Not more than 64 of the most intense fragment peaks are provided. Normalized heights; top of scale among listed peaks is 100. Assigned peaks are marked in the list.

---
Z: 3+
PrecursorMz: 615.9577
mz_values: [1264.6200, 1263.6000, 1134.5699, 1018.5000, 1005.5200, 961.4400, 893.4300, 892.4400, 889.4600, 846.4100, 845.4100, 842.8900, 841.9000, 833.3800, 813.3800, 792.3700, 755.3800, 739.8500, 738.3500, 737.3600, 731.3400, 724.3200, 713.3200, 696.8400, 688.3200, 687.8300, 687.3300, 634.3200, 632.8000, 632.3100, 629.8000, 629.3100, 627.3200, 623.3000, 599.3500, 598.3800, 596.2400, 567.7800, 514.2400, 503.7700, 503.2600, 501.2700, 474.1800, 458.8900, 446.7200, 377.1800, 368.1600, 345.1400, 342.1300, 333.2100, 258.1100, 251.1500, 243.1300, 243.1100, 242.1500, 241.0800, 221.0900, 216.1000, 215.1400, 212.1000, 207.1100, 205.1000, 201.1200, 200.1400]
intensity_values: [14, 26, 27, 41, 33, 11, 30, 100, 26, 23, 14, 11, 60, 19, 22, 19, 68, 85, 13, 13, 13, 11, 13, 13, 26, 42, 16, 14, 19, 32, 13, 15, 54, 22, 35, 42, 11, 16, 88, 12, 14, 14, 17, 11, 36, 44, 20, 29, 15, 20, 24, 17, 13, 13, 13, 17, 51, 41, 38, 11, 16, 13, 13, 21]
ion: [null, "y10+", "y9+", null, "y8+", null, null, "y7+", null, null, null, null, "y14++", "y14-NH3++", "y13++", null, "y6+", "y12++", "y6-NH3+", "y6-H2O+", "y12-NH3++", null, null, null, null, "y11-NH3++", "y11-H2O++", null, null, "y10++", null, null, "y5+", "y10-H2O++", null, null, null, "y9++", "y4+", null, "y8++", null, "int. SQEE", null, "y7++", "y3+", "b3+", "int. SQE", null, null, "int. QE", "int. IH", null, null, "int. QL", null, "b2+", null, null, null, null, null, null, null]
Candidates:
* YGFSQEEIHQLHSDR	0.99
Elemental formula: C80H116N24O27
Matched intensity: 60%
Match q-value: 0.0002
Taxon: Rattus norvegicus
Neutral mass: 1844.851 Da
Peptide ends: one end was not made by the enzyme
Stretches of unproven order: S4-Q5, S13-R15

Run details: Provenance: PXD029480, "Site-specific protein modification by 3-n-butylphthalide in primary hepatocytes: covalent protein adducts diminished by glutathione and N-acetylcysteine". Taxon: Rattus norvegicus. The study compares the hepatotoxicity of 3-n-butylphthalide and its major metabolites in primary human and rat hepatocytes, and maps covalent protein adducts formed by the reactive metabolite 3-OH-NBP. It also tests whether glutathione or N-acetylcysteine reduces these adducts. The single deposited run appears to be a control sample from rat hepatocytes. Protein digestion was performed with trypsin. The instrument was Q Exactive HF-X.